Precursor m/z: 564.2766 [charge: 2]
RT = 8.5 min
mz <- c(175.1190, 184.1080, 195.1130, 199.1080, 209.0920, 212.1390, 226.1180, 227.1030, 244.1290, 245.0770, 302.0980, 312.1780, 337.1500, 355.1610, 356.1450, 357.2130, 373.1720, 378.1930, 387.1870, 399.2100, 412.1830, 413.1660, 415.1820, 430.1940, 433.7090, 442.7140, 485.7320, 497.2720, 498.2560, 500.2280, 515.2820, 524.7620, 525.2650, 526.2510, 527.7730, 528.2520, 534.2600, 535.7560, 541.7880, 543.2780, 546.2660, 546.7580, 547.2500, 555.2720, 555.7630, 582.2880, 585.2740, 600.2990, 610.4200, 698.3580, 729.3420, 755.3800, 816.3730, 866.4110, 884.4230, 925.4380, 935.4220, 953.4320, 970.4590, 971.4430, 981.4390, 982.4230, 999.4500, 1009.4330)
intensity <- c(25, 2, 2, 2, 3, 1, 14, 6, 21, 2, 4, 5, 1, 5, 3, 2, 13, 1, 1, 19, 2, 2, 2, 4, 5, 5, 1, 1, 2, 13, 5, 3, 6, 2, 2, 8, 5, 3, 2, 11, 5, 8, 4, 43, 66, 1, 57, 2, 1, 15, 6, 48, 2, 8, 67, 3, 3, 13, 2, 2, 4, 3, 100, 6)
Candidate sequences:
#1 KDEGLGESHR, 99%
PTMs: none | Elemental formula: C45H74N16O18 | Theoretical neutral mass: 1126.5367 Da | Mass error: +1.7 ppm | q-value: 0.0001
Labelled peaks: y1 (175.1190), b2-H2O (226.1180), b2-NH3 (227.1030), b2 (244.1290), DE internal (245.0770), DEG internal (302.0980), y2 (312.1780), b3-H2O (355.1610), b3-NH3 (356.1450), b3 (373.1720), y7^2+ (378.1930), LGES internal (387.1870), y3 (399.2100), b4-H2O (412.1830), b4-NH3 (413.1660), DEGL internal (415.1820), b4 (430.1940), y8-H2O^2+ (433.7090), y8^2+ (442.7140), y9^2+ (500.2280), a5 (515.2820), b5-H2O (525.2650), b5-NH3 (526.2510), y4 (528.2520), b5 (543.2780), p-H2O^2+ (555.2720), p-NH3^2+ (555.7630), b6-H2O (582.2880), y5 (585.2740), b6 (600.2990), y6 (698.3580), b7 (729.3420), y7 (755.3800), b8 (816.3730), y8-H2O (866.4110), y8 (884.4230), a9 (925.4380), b9-H2O (935.4220), b9 (953.4320), y9-H2O (981.4390), y9-NH3 (982.4230), y9 (999.4500)

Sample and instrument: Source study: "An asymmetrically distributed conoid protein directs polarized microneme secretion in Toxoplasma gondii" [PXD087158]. Organism: Toxoplasma gondii ME49. The sample: extract: streptavidin enrichment of biotinylated proteins, in-gel tryptic digest. Cleaved with trypsin.